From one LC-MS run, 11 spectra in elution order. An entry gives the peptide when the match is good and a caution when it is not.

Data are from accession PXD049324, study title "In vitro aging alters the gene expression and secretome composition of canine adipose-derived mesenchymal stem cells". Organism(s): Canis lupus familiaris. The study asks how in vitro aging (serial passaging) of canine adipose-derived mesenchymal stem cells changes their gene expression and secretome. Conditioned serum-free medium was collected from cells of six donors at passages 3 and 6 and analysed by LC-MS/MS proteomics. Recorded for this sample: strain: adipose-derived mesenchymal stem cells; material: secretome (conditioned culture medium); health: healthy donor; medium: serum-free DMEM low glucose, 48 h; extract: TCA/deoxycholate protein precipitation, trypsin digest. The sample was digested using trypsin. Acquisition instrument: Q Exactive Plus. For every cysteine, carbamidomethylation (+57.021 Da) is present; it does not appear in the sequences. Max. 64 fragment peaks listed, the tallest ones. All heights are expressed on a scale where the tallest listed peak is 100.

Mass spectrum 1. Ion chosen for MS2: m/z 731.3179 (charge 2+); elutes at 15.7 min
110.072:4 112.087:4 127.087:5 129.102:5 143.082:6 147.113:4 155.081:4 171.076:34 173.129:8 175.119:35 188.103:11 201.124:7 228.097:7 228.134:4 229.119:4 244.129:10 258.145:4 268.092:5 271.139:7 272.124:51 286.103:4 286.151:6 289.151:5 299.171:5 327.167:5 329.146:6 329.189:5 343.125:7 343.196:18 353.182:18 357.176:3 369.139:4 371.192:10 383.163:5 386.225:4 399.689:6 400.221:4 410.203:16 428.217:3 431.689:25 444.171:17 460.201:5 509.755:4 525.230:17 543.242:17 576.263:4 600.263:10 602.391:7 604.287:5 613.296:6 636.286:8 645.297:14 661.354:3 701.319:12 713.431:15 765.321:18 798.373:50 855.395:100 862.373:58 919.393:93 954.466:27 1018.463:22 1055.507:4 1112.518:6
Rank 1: GDP[Oxidation]GTVGPP[Oxidation]GSM[Oxidation]GER - 75%; alternatively something else - 25%
Peak identities: 175.119: y1 | 765.321: y7 | 383.163: y7++ | 862.373: y8 | 431.689: y8++ | 919.393: y9 | 460.201: y9++ | 1018.463: y10 | 645.297: y13++ | 286.103: b3 | 343.125: b4 | 444.171: b5 | 543.242: b6 | 600.263: b7 | 286.151: y2-H2O | 701.319: y7-CH4SO | 798.373: y8-CH4SO | 399.689: y8-CH4SO++ | 855.395: y9-CH4SO | 954.466: y10-CH4SO | 1055.507: y11-CH4SO | 613.296: y13-CH4SO++ | 636.286: y13-H2O++ | 268.092: b3-H2O | 525.230: b6-H2O | 127.087: int GP-CO | 143.082: int P[Oxidation]G-CO | 155.081: int GP | 171.076: int P[Oxidation]G | 173.129: int TV-CO | 201.124: int TV | 258.145: int GTV | 272.124: int P[Oxidation]GT | 371.192: int P[Oxidation]GTV | 428.217: int P[Oxidation]GTVG | 112.087: Imm-R-NH3

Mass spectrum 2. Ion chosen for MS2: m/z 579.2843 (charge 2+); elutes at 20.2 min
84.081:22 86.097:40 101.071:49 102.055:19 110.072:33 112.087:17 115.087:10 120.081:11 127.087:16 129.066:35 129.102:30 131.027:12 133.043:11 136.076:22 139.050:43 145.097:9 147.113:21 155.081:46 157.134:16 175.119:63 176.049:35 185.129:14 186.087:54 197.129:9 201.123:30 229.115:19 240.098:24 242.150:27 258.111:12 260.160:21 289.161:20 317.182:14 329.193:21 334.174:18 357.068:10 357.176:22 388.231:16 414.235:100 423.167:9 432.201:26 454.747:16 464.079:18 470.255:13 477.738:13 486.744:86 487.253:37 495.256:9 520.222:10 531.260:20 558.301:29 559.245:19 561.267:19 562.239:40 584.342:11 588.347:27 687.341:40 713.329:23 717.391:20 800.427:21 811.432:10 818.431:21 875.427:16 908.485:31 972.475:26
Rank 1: GQPGSM[Oxidation]GLPGP[Oxidation]K - 70%; alternatively something else - 30%
Peak identities: 147.113: y1 | 260.160: y2 | 317.182: y3 | 414.235: y4 | 584.342: y6 | 875.427: y9 | 972.475: y10 | 486.744: y10++ | 186.087: b2 | 129.102: y1-H2O | 242.150: y2-H2O | 811.432: y9-CH4SO | 908.485: y10-CH4SO | 454.747: y10-CH4SO++ | 477.738: y10-H2O++ | 84.081: Imm-K-NH3 | 86.097: Imm-L/I | 101.071: Imm-Q

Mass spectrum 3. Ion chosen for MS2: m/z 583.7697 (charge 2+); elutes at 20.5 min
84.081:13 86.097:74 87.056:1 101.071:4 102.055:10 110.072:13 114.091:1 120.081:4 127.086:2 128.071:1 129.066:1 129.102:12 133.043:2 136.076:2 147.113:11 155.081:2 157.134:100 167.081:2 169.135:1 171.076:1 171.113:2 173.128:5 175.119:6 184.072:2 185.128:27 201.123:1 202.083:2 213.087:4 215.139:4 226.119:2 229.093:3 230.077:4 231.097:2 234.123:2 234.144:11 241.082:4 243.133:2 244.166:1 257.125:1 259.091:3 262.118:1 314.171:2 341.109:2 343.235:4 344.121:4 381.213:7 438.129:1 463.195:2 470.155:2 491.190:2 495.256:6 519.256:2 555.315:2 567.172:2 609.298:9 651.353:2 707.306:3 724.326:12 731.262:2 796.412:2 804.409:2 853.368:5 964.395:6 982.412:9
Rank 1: ALEEN[Deamidated]NNFSK - 50%; alternatively AIEEN[Deamidated]NNFSK - 50%
Peak identities for the leading candidate: 147.113: y1 | 234.144: y2 | 381.213: y3 | 495.256: y4 | 609.298: y5 | 724.326: y6 | 853.368: y7 | 982.412: y8 | 185.128: b2 | 314.171: b3 | 129.102: y1-H2O | 707.306: y6-NH3 | 964.395: y8-H2O | 157.134: a2 | 202.083: int N[Deamidated]N-CO | 215.139: int LE-CO | 229.093: int NN | 230.077: int N[Deamidated]N | 231.097: int EE-CO | 234.123: int NF-CO | 241.082: int EE-H2O | 243.133: int LE | 259.091: int EE | 262.118: int NF | 344.121: int N[Deamidated]NN | 463.195: int NNFS | 491.190: int N[Deamidated]NNF | 84.081: Imm-K-NH3 | 86.097: Imm-L/I | 87.056: Imm-N | 102.055: Imm-E | 120.081: Imm-F

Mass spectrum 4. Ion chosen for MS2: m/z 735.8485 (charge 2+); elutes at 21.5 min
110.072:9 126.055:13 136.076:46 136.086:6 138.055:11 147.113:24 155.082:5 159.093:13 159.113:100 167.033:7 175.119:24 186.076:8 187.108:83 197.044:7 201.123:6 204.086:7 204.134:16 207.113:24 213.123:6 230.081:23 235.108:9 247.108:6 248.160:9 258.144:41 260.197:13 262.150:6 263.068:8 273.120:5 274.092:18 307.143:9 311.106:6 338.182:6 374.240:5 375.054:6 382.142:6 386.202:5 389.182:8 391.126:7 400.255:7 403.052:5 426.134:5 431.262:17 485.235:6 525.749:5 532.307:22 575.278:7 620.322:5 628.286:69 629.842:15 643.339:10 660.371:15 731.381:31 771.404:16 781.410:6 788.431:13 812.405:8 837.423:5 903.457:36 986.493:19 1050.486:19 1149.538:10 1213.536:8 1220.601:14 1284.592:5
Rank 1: SVAYM[Oxidation]DQQTGNLK - 99%
Error: +0.3 ppm | Peptide ends: one end was not made by the enzyme
Peak identities: 147.113: y1 | 260.197: y2 | 374.240: y3 | 431.262: y4 | 532.307: y5 | 660.371: y6 | 788.431: y7 | 903.457: y8 | 1050.486: y9 | 525.749: y9++ | 1213.536: y10 | 1284.592: y11 | 187.108: b2 | 258.144: b3 | 643.339: y6-NH3 | 771.404: y7-NH3 | 386.202: y7-NH3++ | 986.493: y9-CH4SO | 159.113: a2 | 207.113: int AY-CO | 235.108: int AY | 263.068: int M[Oxidation]D | 273.120: int TGN | 311.106: int YM[Oxidation] | 382.142: int AYM[Oxidation] | 391.126: int M[Oxidation]DQ | 426.134: int YM[Oxidation]D | 136.076: Imm-Y

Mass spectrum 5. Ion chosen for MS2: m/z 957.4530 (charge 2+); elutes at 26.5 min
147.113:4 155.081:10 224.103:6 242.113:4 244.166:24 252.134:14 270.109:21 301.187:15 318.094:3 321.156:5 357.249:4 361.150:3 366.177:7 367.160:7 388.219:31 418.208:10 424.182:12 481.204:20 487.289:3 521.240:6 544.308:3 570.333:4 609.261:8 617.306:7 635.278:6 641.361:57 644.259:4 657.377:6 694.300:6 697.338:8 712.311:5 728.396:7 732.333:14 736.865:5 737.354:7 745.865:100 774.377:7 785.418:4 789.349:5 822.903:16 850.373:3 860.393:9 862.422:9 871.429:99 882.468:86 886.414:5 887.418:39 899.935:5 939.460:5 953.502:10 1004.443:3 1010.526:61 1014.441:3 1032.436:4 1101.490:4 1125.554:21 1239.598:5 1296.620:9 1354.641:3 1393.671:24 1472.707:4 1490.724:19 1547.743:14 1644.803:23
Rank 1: DGPPGPPGNN[Deamidated]GAPGSPGVSGPK - 99%
Error: -0.0 ppm | Species: Canis lupus
Peak identities: 147.113: y1 | 244.166: y2 | 301.187: y3 | 388.219: y4 | 487.289: y5 | 544.308: y6 | 641.361: y7 | 728.396: y8 | 785.418: y9 | 882.468: y10 | 953.502: y11 | 1010.526: y12 | 1125.554: y13 | 1239.598: y14 | 1296.620: y15 | 1393.671: y16 | 697.338: y16++ | 1490.724: y17 | 745.865: y17++ | 1547.743: y18 | 774.377: y18++ | 1644.803: y19 | 822.903: y19++ | 871.429: y20++ | 899.935: y21++ | 270.109: b3 | 367.160: b4 | 424.182: b5 | 521.240: b6 | 789.349: b9 | 1032.436: b12 | 1472.707: y17-H2O | 736.865: y17-H2O++ | 737.354: y17-NH3++ | 862.422: y20-H2O++ | 242.113: a3 | 1004.443: a12 | 155.081: int GP | 252.134: int GPP | 366.177: int PPGN | 481.204: int PPGNN[Deamidated]

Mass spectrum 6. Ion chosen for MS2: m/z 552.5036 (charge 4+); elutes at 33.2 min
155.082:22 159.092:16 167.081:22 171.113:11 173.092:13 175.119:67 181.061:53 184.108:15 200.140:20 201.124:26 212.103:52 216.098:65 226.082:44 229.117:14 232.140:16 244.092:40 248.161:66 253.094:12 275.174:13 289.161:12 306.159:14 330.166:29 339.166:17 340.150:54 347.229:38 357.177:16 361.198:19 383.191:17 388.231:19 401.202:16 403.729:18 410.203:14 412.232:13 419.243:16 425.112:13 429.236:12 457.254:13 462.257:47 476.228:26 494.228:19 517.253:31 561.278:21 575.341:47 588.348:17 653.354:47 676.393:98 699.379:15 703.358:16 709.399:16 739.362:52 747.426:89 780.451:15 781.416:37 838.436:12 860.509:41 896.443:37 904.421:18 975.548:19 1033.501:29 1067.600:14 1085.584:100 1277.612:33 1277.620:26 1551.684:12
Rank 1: SQPNLDNCPFHDQPHLMR as its M+1 isotope - 99%
Peak identities: 175.119: y1 | 306.159: y2 | 419.243: y3 | 653.354: y5 | 781.416: y6 | 896.443: y7 | 1033.501: y8 | 517.253: y8++ | 1277.620: y10 | 1551.684: y12 | 216.098: b2

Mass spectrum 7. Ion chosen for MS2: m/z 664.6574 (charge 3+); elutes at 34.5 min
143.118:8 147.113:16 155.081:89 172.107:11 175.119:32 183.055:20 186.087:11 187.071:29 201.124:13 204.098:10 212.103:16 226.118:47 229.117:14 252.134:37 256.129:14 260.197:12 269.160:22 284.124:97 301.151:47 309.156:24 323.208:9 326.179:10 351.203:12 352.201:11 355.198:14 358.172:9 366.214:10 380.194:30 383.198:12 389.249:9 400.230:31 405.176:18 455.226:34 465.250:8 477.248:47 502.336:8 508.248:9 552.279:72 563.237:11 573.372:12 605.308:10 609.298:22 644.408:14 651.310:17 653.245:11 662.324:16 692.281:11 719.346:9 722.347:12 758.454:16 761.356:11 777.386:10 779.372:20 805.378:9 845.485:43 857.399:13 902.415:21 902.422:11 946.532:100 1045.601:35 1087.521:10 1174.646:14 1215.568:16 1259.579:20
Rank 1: GEGGPPGVAGPPGGAGPAGPPGPQG - 99%
Error: +0.3 ppm | Species: Canis lupus | Peptide ends: one end was not made by the enzyme
Peak identities: 204.098: y2 | 301.151: y3 | 358.172: y4 | 455.226: y5 | 552.279: y6 | 609.298: y7 | 777.386: y9 | 187.071: b2 | 651.310: b8 | 722.347: b9 | 779.372: b10 | 1087.521: b14 | 1215.568: b16 | 186.087: y2-H2O | 284.124: y3-NH3 | 761.356: b10-H2O | 212.103: int GGP | 226.118: int AGP | 252.134: int GPP | 309.156: int GGPP | 351.203: int PPGV | 380.194: int PGPQ | 477.248: int PPGPQ

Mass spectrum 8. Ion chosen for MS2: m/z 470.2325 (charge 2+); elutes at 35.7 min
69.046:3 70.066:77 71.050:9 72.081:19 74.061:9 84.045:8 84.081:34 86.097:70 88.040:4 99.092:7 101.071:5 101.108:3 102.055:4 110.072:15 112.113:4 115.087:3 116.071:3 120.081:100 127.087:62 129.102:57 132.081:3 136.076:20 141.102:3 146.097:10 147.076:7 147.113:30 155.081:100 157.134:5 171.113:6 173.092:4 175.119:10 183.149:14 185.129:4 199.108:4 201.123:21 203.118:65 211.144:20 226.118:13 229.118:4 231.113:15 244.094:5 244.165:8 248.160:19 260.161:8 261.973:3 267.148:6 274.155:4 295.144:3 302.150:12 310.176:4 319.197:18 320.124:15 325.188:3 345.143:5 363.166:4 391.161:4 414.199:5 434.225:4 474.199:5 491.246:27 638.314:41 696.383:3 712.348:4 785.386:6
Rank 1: [Delta:H(2)C(2)]-AGFFGDATK - 85%; alternatively something else - 15%
Error: +0.7 ppm
Peak identities: 147.113: y1 | 248.160: y2 | 319.197: y3 | 434.225: y4 | 491.246: y5 | 638.314: y6 | 785.386: y7 | 155.081: b2 | 302.150: b3 | 129.102: y1-H2O | 70.066: a1 | 127.087: a2 | 274.155: a3 | 173.092: int AT | 244.094: int GDA | 267.148: int FF-CO | 295.144: int FF | 320.124: int FGD | 345.143: int GDAT | 391.161: int FGDA | 74.061: Imm-T | 84.081: Imm-K-NH3 | 88.040: Imm-D | 101.108: Imm-K | 120.081: Imm-F

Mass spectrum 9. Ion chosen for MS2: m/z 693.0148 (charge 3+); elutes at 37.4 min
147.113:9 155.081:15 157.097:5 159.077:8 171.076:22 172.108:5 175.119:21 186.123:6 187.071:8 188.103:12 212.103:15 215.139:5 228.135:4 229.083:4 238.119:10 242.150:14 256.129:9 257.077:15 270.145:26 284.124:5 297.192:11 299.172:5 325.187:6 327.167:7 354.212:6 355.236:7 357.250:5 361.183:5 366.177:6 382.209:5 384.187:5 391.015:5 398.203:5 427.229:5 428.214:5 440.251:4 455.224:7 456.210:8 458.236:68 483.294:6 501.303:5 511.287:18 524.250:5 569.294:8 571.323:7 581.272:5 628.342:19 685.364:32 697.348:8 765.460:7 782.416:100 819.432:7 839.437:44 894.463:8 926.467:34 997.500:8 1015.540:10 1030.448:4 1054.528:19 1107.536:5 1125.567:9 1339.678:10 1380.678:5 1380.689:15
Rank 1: GEP[Oxidation]GVLGAPGTAGASGPGGLPGER - 65%; alternatively something else - 35%
Peak identities: 175.119: y1 | 361.183: y3 | 458.236: y4 | 571.323: y5 | 628.342: y6 | 685.364: y7 | 782.416: y8 | 839.437: y9 | 926.467: y10 | 997.500: y11 | 1054.528: y12 | 1125.567: y13 | 1380.689: y16 | 187.071: b2 | 456.210: b5 | 569.294: b6 | 697.348: b8 | 455.224: y10-NH3++ | 159.077: a2 | 428.214: a5 | 155.081: int PG | 157.097: int GV | 171.076: int P[Oxidation]G | 212.103: int GPG | 228.135: int GGL | 238.119: int PGT-H2O | 242.150: int LGA | 256.129: int PGT | 270.145: int P[Oxidation]GV | 284.124: int PGE | 325.187: int PGGL | 327.167: int APGT | 384.187: int PGTAG | 440.251: int P[Oxidation]GVLG | 511.287: int P[Oxidation]GVLGA

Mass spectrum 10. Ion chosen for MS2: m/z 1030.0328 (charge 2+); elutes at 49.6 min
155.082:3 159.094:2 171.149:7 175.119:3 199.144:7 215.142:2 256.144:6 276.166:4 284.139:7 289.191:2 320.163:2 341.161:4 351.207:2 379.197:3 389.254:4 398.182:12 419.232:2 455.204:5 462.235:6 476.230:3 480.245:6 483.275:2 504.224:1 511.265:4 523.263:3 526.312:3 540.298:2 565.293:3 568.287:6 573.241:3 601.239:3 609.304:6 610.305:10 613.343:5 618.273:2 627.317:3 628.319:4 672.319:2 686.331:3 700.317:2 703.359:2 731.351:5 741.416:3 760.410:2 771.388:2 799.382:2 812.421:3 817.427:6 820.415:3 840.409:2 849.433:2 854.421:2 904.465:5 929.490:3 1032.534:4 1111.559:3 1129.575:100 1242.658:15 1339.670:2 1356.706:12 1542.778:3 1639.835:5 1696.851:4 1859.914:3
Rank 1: VVYGPWNLPQSGFSHLTR as its M+1 isotope - 99%
Peak identities: 175.119: y1 | 276.166: y2 | 389.254: y3 | 526.312: y4 | 613.343: y5 | 760.410: y6 | 817.427: y7 | 904.465: y8 | 1032.534: y9 | 1129.575: y10 | 565.293: y10++ | 1242.658: y11 | 1356.706: y12 | 1542.778: y13 | 1639.835: y14 | 820.415: y14++ | 1696.851: y15 | 1859.914: y16 | 199.144: b2 | 419.232: b4 | 929.490: b8 | 1111.559: y10-H2O | 1339.670: y12-NH3 | 840.409: y15-NH3++ | 799.382: b7-NH3 | 171.149: a2 | 155.082: int GP | 256.144: int PW-CO | 284.139: int PW | 320.163: int VYG | 341.161: int GPW | 398.182: int PWN | 455.204: int GPWN | 504.224: int YGPW | 511.265: int PWNL | 159.094: Imm-W

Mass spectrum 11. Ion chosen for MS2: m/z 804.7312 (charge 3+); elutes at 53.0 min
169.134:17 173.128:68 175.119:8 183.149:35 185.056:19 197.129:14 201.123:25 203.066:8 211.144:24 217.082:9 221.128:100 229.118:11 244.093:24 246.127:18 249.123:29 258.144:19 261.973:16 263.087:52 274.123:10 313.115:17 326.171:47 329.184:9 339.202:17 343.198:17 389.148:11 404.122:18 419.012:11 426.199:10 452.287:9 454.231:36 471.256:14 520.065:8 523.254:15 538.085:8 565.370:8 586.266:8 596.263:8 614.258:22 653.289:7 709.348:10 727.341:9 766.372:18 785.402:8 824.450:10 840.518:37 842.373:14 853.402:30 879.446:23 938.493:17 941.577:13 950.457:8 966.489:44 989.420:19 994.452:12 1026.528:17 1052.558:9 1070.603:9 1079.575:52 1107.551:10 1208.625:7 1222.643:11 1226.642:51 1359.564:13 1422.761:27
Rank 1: SIGLTEDHIIFPVPIDQCIDE as its M+1 isotope - 90%
Species: Canis lupus
Peak identities: 263.087: y2 | 989.420: y8 | 201.123: b2 | 258.144: b3 | 853.402: b8 | 966.489: b9 | 1079.575: b10 | 1226.642: b11 | 1422.761: b13 | 938.493: b17++ | 1208.625: b11-H2O | 173.128: a2 | 326.171: int PID | 389.148: int CID | 404.122: int DQC | 454.231: int PIDQ | 614.258: int PIDQC | 727.341: int PIDQCI